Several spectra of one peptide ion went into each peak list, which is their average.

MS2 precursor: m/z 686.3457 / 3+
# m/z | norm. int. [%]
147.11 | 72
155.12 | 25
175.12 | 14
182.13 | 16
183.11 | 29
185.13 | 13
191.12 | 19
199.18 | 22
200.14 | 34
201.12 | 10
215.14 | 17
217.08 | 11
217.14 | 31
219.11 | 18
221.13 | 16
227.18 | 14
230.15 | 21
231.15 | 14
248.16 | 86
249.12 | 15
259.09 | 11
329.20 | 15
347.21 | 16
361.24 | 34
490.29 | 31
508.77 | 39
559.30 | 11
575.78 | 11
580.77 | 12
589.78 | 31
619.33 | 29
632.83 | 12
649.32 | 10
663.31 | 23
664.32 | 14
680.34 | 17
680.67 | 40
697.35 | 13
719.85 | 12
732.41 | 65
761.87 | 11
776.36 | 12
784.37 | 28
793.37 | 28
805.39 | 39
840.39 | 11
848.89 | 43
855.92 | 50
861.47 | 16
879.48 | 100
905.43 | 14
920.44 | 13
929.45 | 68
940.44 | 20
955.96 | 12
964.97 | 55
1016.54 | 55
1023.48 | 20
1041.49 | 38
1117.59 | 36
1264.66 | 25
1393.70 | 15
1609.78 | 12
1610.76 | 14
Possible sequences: {"KAFTSEEFTHFLEELTK": "very strong"}
PTMs: none; Explained intensity: 89%; Backbone bonds with an ion: 16 of 16; Organism: Escherichia coli; Order not fixed by the main ion series: none
Ion assignments:
y1 147.11
b2-H2O 182.13
b2-NH3 183.11
internal AF-CO 191.12
b2 200.14
internal LT 215.14
internal SE 217.08
internal AF 219.11
internal FT-CO 221.13
y2-H2O 230.15
y2 248.16
internal FT 249.12
internal EE 259.09
b3-H2O 329.20
b3 347.21
y3 361.24
y4 490.29
y8++ 508.77
y9++ 559.30
b10-H2O++ 580.77
b10++ 589.78
y5 619.33
y10++ 632.83
b11++ 663.31
b6 664.32
precursor-H2O+++ 680.34
precursor-NH3+++ 680.67
y11++ 697.35
b12++ 719.85
y6 732.41
y12++ 761.87
b13++ 784.37
b7 793.37
y13++ 805.39
b14-NH3++ 840.39
b14++ 848.89
y14++ 855.92
y7-H2O 861.47
y7 879.48
y15-H2O++ 920.44
y15++ 929.45
b8 940.44
b16++ 955.96
y16++ 964.97
y8 1016.54
b9-H2O 1023.48
b9 1041.49
y9 1117.59
y10 1264.66
y11 1393.70
y13 1609.78
y13 iso1 1610.76

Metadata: Sample origin: Escherichia coli. The spectra were recorded with HCD fragmentation.